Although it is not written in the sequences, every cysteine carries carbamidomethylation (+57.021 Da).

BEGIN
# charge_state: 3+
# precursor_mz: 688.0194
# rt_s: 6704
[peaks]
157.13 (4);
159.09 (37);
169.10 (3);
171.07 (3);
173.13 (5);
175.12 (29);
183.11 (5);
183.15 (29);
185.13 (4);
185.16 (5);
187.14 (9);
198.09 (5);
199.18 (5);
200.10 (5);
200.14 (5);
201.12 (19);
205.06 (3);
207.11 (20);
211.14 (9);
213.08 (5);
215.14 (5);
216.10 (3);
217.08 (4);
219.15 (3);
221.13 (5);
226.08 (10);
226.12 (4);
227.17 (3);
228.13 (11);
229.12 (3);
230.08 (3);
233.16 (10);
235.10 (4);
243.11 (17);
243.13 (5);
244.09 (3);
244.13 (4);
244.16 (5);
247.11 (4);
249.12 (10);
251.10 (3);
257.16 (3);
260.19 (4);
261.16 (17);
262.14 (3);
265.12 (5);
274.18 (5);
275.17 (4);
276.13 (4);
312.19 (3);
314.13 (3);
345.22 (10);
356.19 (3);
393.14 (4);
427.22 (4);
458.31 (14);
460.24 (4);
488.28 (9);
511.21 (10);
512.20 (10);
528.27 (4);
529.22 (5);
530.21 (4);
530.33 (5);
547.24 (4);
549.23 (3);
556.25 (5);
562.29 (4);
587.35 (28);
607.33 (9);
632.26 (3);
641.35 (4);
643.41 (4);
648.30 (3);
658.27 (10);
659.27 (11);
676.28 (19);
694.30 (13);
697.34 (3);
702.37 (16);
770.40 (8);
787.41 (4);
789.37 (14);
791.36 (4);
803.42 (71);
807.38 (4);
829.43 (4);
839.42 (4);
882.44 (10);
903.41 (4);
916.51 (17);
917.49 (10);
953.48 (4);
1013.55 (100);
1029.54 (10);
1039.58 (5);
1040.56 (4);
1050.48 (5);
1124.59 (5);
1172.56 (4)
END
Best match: QSTETFINQPITDELAVR - very strong
Theoretical neutral mass: 2061.0378 Da; Explained intensity: 59%; Bonds covered: 13 of 17; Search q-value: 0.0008; Precursor neutral mass: 2061.036 Da
Identified fragments: 157.13 internal LA-CO | 175.12 y1 | 183.15 internal PI-CO | 185.13 internal LA | 187.14 internal IT-CO | 198.09 b2-H2O | 200.14 internal IN-CO | 211.14 internal PI | 215.14 internal IT | 216.10 b2 | 217.08 internal TD | 221.13 internal TF-CO | 226.12 internal QP | 228.13 internal IN | 233.16 internal FI-CO | 243.11 internal NQ | 243.13 internal EL | 249.12 internal TF | 257.16 y2-NH3 | 261.16 internal FI | 274.18 y2 | 312.19 internal PIT | 345.22 y3 | 356.19 internal INQ | 427.22 internal PITD | 458.31 y4 | 529.22 b5-H2O | 547.24 b5 | 587.35 y5 | 676.28 b6-H2O | 694.30 b6 | 702.37 y6 | 789.37 b7-H2O | 803.42 y7 | 807.38 b7 | 903.41 b8-H2O | 916.51 y8 | 1013.55 y9 | 1124.59 y10-NH3

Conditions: The peptides result from digestion with trypsin. MS/MS acquired on Q Exactive.